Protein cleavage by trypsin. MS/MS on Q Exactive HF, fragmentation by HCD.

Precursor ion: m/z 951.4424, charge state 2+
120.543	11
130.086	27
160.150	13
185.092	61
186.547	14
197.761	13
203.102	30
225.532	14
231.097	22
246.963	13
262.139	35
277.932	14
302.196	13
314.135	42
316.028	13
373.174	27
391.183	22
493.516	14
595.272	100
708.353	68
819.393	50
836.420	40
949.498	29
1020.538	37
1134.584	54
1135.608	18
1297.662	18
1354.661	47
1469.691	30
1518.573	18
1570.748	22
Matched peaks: 262.139 y(2); 391.183 y(3); 595.272 y(5); 708.353 y(6); 836.420 y(7); 949.498 y(8); 1020.538 y(9); 1134.584 y(10); 1297.662 y(11); 1354.661 y(12); 1469.691 y(13); 1570.748 y(14); 203.102 b(2); 130.086 y(1)-NH3; 373.174 y(3)-H2O; 819.393 y(7)-NH3; 185.092 b(2)-H2O; 314.135 b(3)-H2O; 231.097 internal TE
Ranking:
1. TTETDGYNAIQLGFEDK - confident
PTMs: none
Molecular formula: C82H124N20O32
Theoretical neutral mass: 1900.8691 Da
Mass error: +0.6 ppm
Explained intensity: 82%
Bonds covered: 13 of 16
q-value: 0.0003